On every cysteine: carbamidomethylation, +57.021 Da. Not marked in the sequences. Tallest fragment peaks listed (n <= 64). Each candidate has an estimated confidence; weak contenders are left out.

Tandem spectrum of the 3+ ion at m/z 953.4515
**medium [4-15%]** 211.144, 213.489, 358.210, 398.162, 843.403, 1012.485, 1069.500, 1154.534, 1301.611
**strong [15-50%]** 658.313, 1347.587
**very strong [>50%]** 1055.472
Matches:
1) LAHAATGEGGFGYDPIFVPDGQPAGEER (confidence 0.90)
Elemental formula: C127H184N34O42 | Theoretical neutral mass: 2857.3307 Da | Intensity explained: 92% | Protein: dITP/XTP pyrophosphatase (rdgB, A0AAD3ZYR1) | Protein positions: 140-167 | Residues whose order the peaks leave open: L1-F11, Y13-D14, P15-I16, P19-D20, G21-Q22, P23-R28
Peaks accounted for:
m/z 211.14: int. PI
m/z 358.21: int. PIF
m/z 658.31: y6
m/z 843.40: y8
m/z 1012.49: b11
m/z 1055.47: y10
m/z 1069.50: b12
m/z 1154.53: y11
m/z 1301.61: y12
m/z 1347.59: b14

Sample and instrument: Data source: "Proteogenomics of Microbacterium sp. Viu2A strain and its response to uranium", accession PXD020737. The material is from Microbacterium sp. Conditions of this sample: strain: Viu2A. Protein cleavage by trypsin. Spectra from Q Exactive HF.